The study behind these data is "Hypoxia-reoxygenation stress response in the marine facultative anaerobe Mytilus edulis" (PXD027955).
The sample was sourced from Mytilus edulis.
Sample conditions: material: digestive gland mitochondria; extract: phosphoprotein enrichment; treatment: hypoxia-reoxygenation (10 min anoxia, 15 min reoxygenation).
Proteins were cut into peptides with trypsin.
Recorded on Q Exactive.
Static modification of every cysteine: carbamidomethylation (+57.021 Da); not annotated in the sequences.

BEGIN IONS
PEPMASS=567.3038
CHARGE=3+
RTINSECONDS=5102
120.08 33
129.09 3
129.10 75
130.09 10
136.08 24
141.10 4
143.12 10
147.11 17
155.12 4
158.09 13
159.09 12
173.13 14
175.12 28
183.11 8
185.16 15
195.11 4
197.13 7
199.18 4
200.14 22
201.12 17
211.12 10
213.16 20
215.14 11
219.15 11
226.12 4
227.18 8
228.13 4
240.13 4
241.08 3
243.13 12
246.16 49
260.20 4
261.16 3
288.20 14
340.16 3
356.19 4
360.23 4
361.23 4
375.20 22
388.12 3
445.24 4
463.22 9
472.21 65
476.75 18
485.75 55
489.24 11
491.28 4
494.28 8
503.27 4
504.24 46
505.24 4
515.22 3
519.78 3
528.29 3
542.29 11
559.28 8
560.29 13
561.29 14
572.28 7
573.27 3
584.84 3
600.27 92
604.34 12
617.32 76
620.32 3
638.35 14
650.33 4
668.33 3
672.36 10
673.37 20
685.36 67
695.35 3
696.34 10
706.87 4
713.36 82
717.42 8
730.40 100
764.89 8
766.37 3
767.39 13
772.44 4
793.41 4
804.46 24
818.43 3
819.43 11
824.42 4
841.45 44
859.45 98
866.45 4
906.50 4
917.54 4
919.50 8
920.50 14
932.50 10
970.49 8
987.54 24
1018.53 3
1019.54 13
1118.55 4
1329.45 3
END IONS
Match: AREDQLKELLEEAR - 0.99
Chemical formula: C71H122N22O26 | Calculated monoisotopic mass: 1698.8901 Da | Mass error: -0.3 ppm | Cleavages seen: 11 of 13 | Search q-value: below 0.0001 | Observed mass: 1698.890 Da | Residues whose order the peaks leave open: A1-E3
Peak annotations: 175.12: y(1), 246.16: y(2), 375.20: y(3), 504.24: y(4), 617.32: y(5), 730.40: y(6), 859.45: y(7), 987.54: y(8), 494.28: y(8)++, 672.36: y(11)++, 472.21: b(4), 600.27: b(5), 713.36: b(6), 841.45: b(7), 970.49: b(8), 485.75: b(8)++, 542.29: b(9)++, 158.09: y(1)-NH3, 211.12: b(2)-NH3, 340.16: b(3)-NH3, 695.35: b(6)-H2O, 696.34: b(6)-NH3, 824.42: b(7)-NH3, 476.75: b(8)-H2O++, 572.28: a(5), 685.36: a(6), 561.29: prec-H2O+++, 199.18: internal-LL-CO, 215.14: internal-EL-CO, 227.18: internal-LL, 243.13: internal-EL